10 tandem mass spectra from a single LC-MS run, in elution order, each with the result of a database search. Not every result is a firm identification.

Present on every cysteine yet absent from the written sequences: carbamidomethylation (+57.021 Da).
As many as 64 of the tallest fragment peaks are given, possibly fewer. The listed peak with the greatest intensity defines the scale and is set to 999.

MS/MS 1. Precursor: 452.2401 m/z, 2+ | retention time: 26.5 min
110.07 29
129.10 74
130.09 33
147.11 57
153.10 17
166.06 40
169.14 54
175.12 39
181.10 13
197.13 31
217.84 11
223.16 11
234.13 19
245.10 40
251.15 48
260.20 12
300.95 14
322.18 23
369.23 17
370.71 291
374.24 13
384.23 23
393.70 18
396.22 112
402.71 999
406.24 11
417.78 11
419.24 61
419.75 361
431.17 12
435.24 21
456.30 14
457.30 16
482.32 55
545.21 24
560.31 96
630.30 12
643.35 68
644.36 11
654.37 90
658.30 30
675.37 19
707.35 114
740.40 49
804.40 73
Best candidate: VPM[+15.9949]GENLK 0.99
Peak assignments: 129.10 y1-H2O; 130.09 y1-NH3; 147.11 y1; 169.14 a2; 197.13 b2; 245.10 PM[+15.9949] internal; 260.20 y2; 370.71 y7-CH4SO++; 374.24 y3; 393.70 y7-H2O++; 402.71 y7++; 431.17 PM[+15.9949]GE internal; 545.21 PM[+15.9949]GEN internal; 560.31 y5; 643.35 y6-CH4SO; 658.30 PM[+15.9949]GENL internal; 707.35 y6; 740.40 y7-CH4SO; 804.40 y7

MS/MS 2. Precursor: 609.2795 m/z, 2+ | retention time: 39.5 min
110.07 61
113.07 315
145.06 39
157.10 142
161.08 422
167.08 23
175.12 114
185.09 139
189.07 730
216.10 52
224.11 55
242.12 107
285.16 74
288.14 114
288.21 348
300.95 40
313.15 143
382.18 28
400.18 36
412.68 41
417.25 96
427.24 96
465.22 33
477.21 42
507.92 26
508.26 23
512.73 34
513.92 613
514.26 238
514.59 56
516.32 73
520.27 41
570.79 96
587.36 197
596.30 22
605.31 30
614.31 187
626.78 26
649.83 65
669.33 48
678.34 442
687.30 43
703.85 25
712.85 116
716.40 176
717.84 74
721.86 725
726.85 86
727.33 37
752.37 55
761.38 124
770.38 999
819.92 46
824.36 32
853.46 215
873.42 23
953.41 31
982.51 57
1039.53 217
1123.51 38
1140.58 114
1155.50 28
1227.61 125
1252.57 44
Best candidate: SGEAFDVSYDK 0.60
Peak assignments: 145.06 b2; 873.42 y7

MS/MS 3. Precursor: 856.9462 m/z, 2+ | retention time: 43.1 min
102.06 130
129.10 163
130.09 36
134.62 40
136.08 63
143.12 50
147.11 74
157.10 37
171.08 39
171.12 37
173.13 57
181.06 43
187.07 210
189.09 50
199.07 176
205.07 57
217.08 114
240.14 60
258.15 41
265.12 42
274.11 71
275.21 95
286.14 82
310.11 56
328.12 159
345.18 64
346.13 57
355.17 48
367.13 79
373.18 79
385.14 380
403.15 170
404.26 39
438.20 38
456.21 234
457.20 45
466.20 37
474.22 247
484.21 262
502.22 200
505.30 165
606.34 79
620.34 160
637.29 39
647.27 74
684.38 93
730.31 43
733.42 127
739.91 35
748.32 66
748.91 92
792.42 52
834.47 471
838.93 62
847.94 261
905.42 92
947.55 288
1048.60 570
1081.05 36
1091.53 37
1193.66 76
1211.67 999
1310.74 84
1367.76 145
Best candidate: ESEGVYTITLDTEKK 0.99
Peak assignments: 102.06 a1; 129.10 y1-H2O; 130.09 y1-NH3; 136.08 Imm-Y; 147.11 y1; 157.10 GV internal; 187.07 EG internal; 189.09 a2; 199.07 b2-H2O; 217.08 b2; 240.14 EK-H2O internal; 258.15 EK internal; 265.12 YT internal; 274.11 SEG internal; 275.21 y2; 286.14 EGV internal; 328.12 b3-H2O; 346.13 b3; 373.18 SEGV internal; 385.14 b4-H2O; 403.15 b4; 404.26 y3; 474.22 a5; 484.21 b5-H2O; 502.22 b5; 505.30 y4; 606.34 y10++; 620.34 y5; 647.27 b6-H2O; 684.38 y12++; 733.42 y6; 739.91 y13-H2O++; 748.32 b7-H2O; 748.91 y13++; 792.42 y14++; 834.47 y7; 847.94 precursor-H2O++; 947.55 y8; 1048.60 y9; 1193.66 y10-H2O; 1211.67 y10; 1310.74 y11; 1367.76 y12

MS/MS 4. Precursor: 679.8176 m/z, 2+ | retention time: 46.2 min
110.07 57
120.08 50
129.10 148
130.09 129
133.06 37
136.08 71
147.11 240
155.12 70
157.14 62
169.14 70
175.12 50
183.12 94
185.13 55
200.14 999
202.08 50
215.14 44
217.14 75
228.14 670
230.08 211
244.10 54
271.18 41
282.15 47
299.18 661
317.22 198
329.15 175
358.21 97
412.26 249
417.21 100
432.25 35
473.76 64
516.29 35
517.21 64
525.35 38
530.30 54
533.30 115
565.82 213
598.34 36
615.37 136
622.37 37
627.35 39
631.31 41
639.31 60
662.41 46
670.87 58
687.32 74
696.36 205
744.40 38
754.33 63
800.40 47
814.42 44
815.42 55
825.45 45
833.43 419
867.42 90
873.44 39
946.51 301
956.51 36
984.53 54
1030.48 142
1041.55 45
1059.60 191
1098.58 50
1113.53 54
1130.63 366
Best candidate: NDVYLDTFDEK 0.99
Peak assignments: 120.08 Imm-F; 129.10 y1-H2O; 130.09 y1-NH3; 136.08 Imm-Y; 147.11 y1; 202.08 a2; 230.08 b2; 329.15 b3; 639.31 y5; 754.33 y6; 867.42 y7; 1030.48 y8
Likely also present: DQM[+15.9949]AIDKTMIELDGTPNK [z=3] - 244.10 b2; 358.21 y3; 516.29 y5; 631.31 y6; 744.40 y7; 873.44 y8

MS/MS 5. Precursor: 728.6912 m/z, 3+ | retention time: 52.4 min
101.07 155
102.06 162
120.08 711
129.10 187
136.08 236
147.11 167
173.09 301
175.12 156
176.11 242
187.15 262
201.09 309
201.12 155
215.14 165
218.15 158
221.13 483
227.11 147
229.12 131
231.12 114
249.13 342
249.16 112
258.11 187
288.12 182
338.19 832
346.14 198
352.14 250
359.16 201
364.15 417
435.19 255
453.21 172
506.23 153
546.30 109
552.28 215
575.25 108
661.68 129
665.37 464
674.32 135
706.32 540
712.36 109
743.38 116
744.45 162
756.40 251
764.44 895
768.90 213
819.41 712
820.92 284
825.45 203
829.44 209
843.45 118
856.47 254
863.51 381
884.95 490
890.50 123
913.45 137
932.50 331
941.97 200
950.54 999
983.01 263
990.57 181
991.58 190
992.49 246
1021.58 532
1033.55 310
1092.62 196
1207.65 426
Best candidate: AETGCDIQLHDLADEDLLR 0.60
Peak assignments: 101.07 Imm-Q; 102.06 Imm-E; 173.09 a2; 175.12 y1; 201.09 b2; 359.16 b4; 913.45 y15++; 941.97 y16++; 992.49 y17++
Likely also present: FTDAASVVIVDYR [z=2] - 249.13 b2; 338.19 y2; 364.15 b3; 435.19 b4; 453.21 y3; 506.23 b5; 552.28 y4; 665.37 y5; 764.44 y6; 863.51 y7; 950.54 y8; 1021.58 y9; 1092.62 y10; 1207.65 y11

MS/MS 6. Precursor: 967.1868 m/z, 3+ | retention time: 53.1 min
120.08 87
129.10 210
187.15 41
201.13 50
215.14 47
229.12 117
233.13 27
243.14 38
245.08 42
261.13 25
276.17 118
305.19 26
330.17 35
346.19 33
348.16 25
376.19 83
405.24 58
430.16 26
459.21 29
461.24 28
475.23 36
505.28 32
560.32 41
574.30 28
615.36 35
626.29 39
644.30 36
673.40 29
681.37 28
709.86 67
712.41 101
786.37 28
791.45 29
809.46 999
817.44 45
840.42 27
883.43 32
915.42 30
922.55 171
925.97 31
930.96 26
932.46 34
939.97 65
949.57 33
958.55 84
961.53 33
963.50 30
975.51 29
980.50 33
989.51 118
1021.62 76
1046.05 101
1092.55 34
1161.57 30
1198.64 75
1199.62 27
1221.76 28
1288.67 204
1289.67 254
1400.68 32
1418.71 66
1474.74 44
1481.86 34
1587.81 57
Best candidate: DLFKPSEDQTKEPYSIVIPPPNVTGK 0.90
Peak assignments: 120.08 Imm-F; 129.10 y1-H2O; 201.13 a2; 229.12 b2; 233.13 PY-CO internal; 245.08 ED internal; 261.13 PY internal; 276.17 FK internal; 305.19 y3; 348.16 PYS internal; 376.19 b3; 405.24 y8++; 461.24 PYSI internal; 505.28 PPPNV internal; 560.32 PYSIV internal; 615.36 y6; 673.40 PYSIVI internal; 709.86 b12++; 712.41 y7; 791.45 y8-H2O; 809.46 y8; 883.43 b15++; 915.42 b8-NH3; 922.55 y9; 930.96 b16-H2O++; 939.97 b16++; 980.50 b17-H2O++; 989.51 b17++; 1021.62 y10; 1046.05 b18++; 1161.57 b10; 1198.64 y22++; 1289.67 b23-NH3++; 1400.68 b12-H2O; 1418.71 b12; 1481.86 y14
Likely also present: TLDEGQPVEFEIVEGNR [z=2] - 215.14 b2; 330.17 b3; 346.19 y3; 459.21 b4; 475.23 y4; 574.30 y5; 644.30 b6; 840.42 b8; 1092.55 y9; 1288.67 y11

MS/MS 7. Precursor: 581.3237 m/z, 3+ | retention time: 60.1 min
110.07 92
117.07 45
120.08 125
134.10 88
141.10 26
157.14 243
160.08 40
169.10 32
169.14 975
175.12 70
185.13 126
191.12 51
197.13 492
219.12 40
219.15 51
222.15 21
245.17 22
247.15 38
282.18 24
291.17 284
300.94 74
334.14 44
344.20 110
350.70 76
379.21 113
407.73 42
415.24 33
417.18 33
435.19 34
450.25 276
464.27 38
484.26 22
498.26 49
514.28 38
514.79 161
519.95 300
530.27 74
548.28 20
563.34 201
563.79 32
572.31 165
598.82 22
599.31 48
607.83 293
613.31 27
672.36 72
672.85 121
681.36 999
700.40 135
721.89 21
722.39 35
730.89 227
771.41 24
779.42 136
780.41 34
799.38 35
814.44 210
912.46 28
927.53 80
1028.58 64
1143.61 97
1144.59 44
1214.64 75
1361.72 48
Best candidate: LAPVFADTLNHLAGFR 0.99
Peak assignments: 110.07 Imm-H; 120.08 Imm-F; 141.10 AP-CO internal; 157.14 a2; 169.10 AP internal; 169.14 PV-CO internal; 175.12 y1; 185.13 b2; 191.12 FA-CO internal; 197.13 PV internal; 219.12 FA internal; 219.15 VF-CO internal; 247.15 VF internal; 282.18 b3; 334.14 FAD internal; 344.20 PVF internal; 350.70 y6++; 379.21 y3; 407.73 y7++; 415.24 APVF internal; 435.19 FADT internal; 450.25 y4; 464.27 y8++; 514.79 y9++; 519.95 y14+++; 530.27 PVFAD internal; 563.34 y5; 563.79 y10-NH3++; 572.31 y10++; 598.82 y11-H2O++; 599.31 y11-NH3++; 607.83 y11++; 672.36 y12-H2O++; 672.85 y12-NH3++; 681.36 y12++; 700.40 y6; 721.89 y13-H2O++; 722.39 y13-NH3++; 730.89 y13++; 779.42 y14++; 814.44 y7; 927.53 y8; 1028.58 y9; 1143.61 y10; 1214.64 y11; 1361.72 y12

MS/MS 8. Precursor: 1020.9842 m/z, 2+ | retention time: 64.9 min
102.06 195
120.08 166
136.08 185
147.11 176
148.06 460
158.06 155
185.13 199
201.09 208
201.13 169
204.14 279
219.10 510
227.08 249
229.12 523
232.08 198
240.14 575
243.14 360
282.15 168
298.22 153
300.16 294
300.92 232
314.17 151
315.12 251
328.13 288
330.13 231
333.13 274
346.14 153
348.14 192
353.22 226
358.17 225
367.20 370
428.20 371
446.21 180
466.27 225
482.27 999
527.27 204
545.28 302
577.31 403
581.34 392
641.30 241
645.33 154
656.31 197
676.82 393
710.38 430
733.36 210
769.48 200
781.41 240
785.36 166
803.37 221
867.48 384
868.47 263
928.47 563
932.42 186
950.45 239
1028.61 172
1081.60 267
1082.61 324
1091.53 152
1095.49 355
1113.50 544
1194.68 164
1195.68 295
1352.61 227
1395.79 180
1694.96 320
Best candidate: CATIVEEFYPAALEVEAE 0.90
Peak assignments: 102.06 Imm-E; 120.08 Imm-F; 136.08 Imm-Y; 148.06 y1; 201.09 y2-H2O; 219.10 y2; 232.08 b2; 240.14 PAA internal; 314.17 ALE internal; 315.12 b3-H2O; 330.13 y3-H2O; 333.13 b3; 348.14 y3; 353.22 PAAL internal; 358.17 VEE internal; 428.20 b4-H2O; 446.21 b4; 482.27 PAALE internal; 527.27 b5-H2O; 545.28 b5; 581.34 PAALEV internal; 656.31 b6-H2O; 785.36 b7-H2O; 803.37 b7; 928.47 y9; 932.42 b8-H2O; 950.45 b8; 1091.53 y10; 1095.49 b9-H2O; 1113.50 b9; 1352.61 b12

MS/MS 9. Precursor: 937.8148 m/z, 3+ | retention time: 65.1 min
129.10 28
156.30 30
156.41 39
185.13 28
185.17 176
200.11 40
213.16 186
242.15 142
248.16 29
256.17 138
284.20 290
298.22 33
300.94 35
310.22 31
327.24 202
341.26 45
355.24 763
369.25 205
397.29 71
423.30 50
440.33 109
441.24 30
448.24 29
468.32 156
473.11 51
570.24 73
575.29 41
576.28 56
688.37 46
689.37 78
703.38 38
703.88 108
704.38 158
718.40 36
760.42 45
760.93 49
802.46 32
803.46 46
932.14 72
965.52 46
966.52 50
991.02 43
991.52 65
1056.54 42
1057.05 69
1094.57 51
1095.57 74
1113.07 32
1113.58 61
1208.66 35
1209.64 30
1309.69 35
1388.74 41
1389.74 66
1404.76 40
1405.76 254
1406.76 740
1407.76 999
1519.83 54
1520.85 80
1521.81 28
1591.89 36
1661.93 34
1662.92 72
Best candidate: QASNWLMGEVSAYLNSEKLELAETK 0.90
Peak assignments: 129.10 y1-H2O; 200.11 b2; 248.16 y2; 448.24 y4; 570.24 b5-NH3; 760.42 y13-H2O++; 760.93 y13-H2O++ 13C; 803.46 y7; 932.14 precursor-NH3+++; 991.02 y18++; 991.52 y18++ 13C; 1056.54 y19++; 1057.05 y19++ 13C; 1113.07 y20++; 1113.58 y20++ 13C; 1519.83 y13-H2O; 1520.85 y13-H2O 13C
Likely also present: IVAALPTLEYILEQNGK [z=2] - 213.16 b2; 284.20 b3; 355.24 b4; 468.32 b5; 688.37 y6

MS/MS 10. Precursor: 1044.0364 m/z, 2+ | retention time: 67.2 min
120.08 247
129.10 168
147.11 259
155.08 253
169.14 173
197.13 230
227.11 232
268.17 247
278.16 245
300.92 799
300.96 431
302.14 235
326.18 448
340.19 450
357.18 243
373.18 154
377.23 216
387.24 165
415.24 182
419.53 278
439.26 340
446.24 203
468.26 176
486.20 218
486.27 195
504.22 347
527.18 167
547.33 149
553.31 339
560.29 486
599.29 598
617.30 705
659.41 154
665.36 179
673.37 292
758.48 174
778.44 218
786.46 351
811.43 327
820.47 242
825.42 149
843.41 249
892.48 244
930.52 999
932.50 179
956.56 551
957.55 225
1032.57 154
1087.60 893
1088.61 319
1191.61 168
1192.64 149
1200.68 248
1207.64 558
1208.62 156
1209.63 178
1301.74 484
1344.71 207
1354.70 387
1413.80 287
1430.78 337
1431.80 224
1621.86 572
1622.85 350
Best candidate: GDQENLETIMGLIINGGNAK 0.99
Peak assignments: 129.10 y1-H2O; 147.11 y1; 357.18 ENL internal; 446.24 y5; 527.18 b5-NH3; 560.29 y6; 673.37 y7; 786.46 y8; 956.56 y10; 1087.60 y11; 1200.68 y12; 1301.74 y13; 1430.78 y14

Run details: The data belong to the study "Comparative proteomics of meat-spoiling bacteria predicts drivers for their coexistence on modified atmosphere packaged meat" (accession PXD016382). Recorded for this sample: material: bacterial cells; medium: meat simulation medium; time: exponential growth phase. Enzyme used for proteolysis: trypsin. The mass spectrometer used was Q Exactive HF-X, with HCD as the fragmentation method.